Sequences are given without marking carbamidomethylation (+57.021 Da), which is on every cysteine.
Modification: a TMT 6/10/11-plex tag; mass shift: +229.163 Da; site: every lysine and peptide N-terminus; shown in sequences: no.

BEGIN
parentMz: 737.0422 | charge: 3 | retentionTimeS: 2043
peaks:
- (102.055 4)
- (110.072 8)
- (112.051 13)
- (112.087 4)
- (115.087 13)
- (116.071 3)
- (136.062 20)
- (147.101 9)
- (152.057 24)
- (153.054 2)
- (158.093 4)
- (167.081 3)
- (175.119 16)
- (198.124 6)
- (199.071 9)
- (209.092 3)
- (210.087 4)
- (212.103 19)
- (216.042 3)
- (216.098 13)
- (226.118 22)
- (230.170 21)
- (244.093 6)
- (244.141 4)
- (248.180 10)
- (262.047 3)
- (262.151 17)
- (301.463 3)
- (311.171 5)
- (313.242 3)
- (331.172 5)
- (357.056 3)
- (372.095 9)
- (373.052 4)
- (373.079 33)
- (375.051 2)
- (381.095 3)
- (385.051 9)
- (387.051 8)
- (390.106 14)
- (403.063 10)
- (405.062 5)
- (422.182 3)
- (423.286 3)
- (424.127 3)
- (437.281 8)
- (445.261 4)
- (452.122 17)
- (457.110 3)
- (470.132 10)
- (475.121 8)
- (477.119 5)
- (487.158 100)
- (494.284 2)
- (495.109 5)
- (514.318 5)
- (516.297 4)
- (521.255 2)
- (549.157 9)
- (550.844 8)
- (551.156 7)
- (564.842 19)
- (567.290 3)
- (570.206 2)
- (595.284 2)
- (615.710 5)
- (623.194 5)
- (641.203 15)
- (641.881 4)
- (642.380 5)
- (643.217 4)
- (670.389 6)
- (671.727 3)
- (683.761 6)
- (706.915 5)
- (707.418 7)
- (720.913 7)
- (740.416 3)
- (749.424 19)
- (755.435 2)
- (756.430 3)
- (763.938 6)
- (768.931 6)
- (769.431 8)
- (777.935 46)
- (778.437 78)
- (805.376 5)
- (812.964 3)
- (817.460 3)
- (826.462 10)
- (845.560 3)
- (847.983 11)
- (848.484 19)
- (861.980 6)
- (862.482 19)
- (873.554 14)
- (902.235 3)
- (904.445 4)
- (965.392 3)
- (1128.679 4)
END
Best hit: SQAKPGTPGGTGGPAPQY(+79.97) (confidence 99%)
Mods: phosphorylation on Y18
Elemental formula: C88[13C]8H152N23[15N]2O32P
Mass error: +3.0 ppm
Explained intensity: 53%
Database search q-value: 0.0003
From protein: Ephrin type-B receptor 4 (EPHB4, P54760)
Position in protein: 970-987
Identified fragments:
- int(PGG), 212.10
- imm(Y(ph)), 216.04
- int(GGT), 216.10
- int(GPA), 226.12
- intact tag, 230.17
- y1, 262.05
- y2-H2O, 372.10
- y2-NH3, 373.08
- y2, 390.11
- b4^2, 437.28
- b2, 445.26
- y3-NH3, 470.13
- y3, 487.16
- b6^2, 514.32
- b3, 516.30
- b7^2, 564.84
- b9^2, 641.88
- b9^2 M+1, 642.38
- b10^2, 670.39
- b11^2, 720.91
- b12-H2O^2, 740.42
- b12^2, 749.42
- b13-H2O^2, 768.93
- b13-H2O^2 M+1, 769.43
- b13^2, 777.94
- b13^2 M+1, 778.44
- b14-H2O^2, 817.46
- b14^2, 826.46
- a4, 845.56
- b15^2, 861.98
- b4, 873.55
- b7, 1128.68

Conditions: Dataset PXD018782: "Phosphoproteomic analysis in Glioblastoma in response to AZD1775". Species: Homo sapiens. Experimental condition: strain: patient-derived xenograft line GBM84; material: glioblastoma xenograft tumour tissue; health: glioblastoma; method: TMT6plex labelling. Proteins were digested with trypsin. Note that fragmentation was by HCD.